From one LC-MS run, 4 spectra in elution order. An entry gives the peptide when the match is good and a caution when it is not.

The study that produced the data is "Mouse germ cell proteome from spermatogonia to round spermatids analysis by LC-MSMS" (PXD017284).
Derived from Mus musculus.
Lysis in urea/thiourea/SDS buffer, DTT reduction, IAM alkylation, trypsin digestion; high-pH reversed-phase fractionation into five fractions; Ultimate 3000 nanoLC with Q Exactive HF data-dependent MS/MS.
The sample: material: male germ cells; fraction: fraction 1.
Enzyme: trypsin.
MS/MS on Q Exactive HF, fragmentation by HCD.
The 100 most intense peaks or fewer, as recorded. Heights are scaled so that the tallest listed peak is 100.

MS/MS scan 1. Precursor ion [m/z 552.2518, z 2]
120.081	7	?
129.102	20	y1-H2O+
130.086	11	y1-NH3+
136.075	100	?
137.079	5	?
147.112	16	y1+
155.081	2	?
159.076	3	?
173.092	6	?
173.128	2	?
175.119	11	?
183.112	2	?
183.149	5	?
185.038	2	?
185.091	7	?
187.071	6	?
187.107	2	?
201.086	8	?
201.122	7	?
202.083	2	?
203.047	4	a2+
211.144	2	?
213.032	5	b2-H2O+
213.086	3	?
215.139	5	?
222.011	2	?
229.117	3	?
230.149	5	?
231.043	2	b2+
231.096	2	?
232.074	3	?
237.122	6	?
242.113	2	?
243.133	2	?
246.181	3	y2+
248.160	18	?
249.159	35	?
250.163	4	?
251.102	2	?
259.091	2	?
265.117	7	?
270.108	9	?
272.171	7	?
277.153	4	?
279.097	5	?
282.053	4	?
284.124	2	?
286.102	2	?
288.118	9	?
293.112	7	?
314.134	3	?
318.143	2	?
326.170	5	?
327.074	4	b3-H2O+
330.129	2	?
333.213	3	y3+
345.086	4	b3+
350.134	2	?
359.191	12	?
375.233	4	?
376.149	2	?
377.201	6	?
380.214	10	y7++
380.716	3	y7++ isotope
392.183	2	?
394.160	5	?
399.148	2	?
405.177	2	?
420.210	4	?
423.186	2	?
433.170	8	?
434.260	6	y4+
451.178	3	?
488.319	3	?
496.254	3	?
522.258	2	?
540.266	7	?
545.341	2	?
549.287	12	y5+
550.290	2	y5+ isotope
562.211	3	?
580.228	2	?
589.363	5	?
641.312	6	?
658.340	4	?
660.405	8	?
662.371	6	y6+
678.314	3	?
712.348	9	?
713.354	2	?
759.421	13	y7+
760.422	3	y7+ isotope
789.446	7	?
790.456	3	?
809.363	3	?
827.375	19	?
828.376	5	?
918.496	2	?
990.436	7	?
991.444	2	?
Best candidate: C(+39.99)SNPLDTSVK (medium, 75%); or something else (very low, 25%)

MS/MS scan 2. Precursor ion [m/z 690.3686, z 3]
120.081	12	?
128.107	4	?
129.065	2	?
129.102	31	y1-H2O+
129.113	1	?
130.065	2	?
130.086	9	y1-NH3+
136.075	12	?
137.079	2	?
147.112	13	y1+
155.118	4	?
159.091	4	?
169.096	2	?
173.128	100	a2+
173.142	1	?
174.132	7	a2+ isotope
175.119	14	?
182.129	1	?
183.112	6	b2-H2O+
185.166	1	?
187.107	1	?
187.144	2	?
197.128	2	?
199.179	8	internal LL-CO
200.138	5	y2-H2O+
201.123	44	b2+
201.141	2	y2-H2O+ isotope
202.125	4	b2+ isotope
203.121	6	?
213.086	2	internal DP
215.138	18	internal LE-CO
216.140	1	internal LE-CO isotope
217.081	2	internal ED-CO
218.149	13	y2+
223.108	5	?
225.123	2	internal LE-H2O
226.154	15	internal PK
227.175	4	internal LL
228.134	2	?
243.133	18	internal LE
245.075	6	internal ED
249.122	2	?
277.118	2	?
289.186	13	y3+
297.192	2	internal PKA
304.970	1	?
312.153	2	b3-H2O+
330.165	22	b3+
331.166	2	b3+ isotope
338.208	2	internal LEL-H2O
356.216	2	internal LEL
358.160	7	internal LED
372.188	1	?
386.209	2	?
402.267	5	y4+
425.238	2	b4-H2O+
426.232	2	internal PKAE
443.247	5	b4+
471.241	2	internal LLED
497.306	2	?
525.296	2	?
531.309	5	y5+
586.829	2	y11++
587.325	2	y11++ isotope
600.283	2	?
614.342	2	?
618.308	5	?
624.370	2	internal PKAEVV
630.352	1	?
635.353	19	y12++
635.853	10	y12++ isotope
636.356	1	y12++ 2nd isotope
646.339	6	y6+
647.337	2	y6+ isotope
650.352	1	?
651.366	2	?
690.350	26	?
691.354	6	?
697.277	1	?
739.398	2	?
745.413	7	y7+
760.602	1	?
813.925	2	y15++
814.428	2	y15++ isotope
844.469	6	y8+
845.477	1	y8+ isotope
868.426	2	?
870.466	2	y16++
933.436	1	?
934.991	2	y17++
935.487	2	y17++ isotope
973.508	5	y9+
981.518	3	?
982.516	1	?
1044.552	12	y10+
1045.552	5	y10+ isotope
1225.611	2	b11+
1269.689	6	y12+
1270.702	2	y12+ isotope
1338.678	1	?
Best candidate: SLELLEDPKAEVVDEIAAK (high, 99%)
Modifications: none; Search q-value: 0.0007

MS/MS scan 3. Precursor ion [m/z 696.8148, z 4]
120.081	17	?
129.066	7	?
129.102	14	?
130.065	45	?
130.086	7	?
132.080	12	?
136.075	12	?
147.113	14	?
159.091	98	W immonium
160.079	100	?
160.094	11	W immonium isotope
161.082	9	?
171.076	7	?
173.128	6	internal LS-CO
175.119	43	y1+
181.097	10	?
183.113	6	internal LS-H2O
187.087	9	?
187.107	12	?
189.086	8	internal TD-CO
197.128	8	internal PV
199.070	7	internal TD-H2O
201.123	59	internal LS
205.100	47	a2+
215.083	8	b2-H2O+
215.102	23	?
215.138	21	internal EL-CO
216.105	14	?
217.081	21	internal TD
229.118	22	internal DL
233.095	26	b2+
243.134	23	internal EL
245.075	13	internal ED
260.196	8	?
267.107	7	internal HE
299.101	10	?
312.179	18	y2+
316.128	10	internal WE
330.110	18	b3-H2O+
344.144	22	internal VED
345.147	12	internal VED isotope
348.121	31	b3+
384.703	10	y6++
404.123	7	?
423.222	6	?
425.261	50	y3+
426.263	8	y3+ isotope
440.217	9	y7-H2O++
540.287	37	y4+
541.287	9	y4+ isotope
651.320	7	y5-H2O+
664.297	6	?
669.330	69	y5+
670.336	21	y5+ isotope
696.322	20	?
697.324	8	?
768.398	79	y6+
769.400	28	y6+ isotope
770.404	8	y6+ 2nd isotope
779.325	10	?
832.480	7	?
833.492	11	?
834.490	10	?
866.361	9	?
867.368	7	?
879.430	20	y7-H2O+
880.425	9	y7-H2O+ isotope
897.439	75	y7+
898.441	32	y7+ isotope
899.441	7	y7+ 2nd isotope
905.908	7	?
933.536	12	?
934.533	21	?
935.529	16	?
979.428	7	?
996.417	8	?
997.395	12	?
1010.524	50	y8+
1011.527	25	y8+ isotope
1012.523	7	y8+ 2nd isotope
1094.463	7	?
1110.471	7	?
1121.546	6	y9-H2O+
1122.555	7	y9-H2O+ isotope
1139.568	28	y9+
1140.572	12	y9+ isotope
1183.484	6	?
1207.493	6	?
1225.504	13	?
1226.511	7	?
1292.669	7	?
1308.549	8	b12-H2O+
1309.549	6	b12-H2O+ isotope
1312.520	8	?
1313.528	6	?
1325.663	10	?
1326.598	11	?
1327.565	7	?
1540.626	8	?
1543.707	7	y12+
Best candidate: MTDLSDNPVHESMWELEVEDLHR selected as M+2 (high, 99%)
Modifications: none; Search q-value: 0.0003

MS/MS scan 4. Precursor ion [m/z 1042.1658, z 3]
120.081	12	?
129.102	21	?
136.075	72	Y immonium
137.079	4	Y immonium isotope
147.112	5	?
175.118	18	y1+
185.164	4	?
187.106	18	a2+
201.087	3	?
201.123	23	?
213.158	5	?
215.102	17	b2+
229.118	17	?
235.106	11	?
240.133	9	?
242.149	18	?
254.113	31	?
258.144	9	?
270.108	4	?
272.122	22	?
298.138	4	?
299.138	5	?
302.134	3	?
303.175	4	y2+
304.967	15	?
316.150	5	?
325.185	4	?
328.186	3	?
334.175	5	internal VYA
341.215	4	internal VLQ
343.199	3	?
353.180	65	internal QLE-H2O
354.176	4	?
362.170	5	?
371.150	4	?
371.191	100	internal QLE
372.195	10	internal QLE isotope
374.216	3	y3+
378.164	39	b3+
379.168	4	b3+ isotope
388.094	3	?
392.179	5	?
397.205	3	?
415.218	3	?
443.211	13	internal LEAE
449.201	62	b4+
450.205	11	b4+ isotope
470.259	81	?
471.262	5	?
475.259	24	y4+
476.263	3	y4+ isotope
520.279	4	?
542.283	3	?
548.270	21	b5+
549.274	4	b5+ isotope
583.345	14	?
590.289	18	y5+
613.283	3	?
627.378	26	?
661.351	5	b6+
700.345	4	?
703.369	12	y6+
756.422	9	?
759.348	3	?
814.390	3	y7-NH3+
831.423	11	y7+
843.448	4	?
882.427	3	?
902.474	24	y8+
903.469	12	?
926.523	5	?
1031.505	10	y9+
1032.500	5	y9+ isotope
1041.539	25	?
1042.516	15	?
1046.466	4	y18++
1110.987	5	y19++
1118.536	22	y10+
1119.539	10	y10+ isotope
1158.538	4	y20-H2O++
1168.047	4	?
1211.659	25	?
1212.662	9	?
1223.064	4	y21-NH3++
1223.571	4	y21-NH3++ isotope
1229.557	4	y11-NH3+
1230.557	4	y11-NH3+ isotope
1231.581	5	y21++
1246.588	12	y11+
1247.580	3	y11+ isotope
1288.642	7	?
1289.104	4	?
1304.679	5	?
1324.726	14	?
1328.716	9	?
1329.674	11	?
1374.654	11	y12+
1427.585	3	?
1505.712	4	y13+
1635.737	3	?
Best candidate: DVYAVLQLEAEEKEMQQSEAQIDTAQR selected as M+2 (high, 99%)
Modifications: none; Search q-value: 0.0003